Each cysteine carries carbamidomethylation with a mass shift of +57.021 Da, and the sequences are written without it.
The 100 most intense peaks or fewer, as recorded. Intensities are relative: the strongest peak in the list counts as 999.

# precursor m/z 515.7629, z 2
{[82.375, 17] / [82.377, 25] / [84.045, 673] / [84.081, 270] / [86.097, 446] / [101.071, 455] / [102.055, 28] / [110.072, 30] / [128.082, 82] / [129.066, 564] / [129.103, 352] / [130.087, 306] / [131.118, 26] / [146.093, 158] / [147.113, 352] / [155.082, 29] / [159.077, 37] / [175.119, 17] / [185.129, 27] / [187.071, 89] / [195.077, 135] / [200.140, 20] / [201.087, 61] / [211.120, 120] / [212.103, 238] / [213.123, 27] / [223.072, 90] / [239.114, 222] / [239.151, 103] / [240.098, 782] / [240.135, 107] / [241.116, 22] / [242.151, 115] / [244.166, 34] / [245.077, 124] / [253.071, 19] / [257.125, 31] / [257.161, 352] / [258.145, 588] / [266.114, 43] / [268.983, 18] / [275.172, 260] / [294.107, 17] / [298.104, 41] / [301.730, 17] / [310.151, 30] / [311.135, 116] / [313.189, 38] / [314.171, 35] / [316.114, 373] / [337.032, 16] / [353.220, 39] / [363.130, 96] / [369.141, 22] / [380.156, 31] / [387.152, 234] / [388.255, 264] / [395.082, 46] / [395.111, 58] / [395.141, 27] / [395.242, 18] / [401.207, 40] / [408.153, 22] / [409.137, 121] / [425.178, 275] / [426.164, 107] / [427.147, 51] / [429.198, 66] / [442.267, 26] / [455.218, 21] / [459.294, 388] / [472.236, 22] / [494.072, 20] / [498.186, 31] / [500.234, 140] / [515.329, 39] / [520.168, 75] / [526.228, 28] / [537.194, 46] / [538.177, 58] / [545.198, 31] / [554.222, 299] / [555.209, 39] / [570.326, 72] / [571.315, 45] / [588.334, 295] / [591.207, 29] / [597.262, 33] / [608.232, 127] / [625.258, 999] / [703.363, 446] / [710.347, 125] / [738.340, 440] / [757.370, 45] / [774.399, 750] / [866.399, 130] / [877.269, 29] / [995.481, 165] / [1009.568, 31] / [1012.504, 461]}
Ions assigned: b6-H2O 625.258; b2-NH3 240.098; y7 774.399; immonium E-H2O 84.045; y2-NH3 258.145; a1 101.071; immonium L/I 86.097; y6 703.363; b7-H2O 738.340; y4 459.294; ADE internal 316.114; y2-H2O 257.161; y1-H2O 129.103; y1 147.113; y1-NH3 130.087; b5-H2O 554.222; y5 588.334; b4-H2O 425.178; immonium K-NH3 84.081; y3 388.255; y2 275.172; ADEA internal 387.152; b2-H2O 239.114; b8-H2O 866.399; DE internal 245.077; b3-NH3 311.135; LQ internal 242.151; b4-NH3 426.164; AD internal 187.071; y5-H2O 570.326; DEAL internal 429.198; EA internal 201.087; y5-NH3 571.315; y7-NH3 757.370; ADE-H2O internal 298.104; b5-NH3 555.209; ALQ internal 313.189; AD-CO internal 159.077; EAL internal 314.171; b2 257.125; b3-H2O 310.151; immonium E 102.055; AL internal 185.129; y4-NH3 442.267
Top hit: QQADEALQK 99%
PTMs: none | Molecular formula: C42H71N13O17 | Theoretical neutral mass: 1029.5091 Da | Mass error: +2.1 ppm | Matched intensity: 73% | Protein: S46 family peptidase (FUT82_12200, A0A0B7GRI3) | Position in protein: 149-157 | Observed mass: 1029.511 Da | Order taken from the database: none

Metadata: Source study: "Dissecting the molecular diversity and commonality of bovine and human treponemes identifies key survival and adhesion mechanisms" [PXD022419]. Experimental condition: organism: Treponema phagedenis; material: cell pellet. Proteins were digested with trypsin. Which instrument? Q Exactive.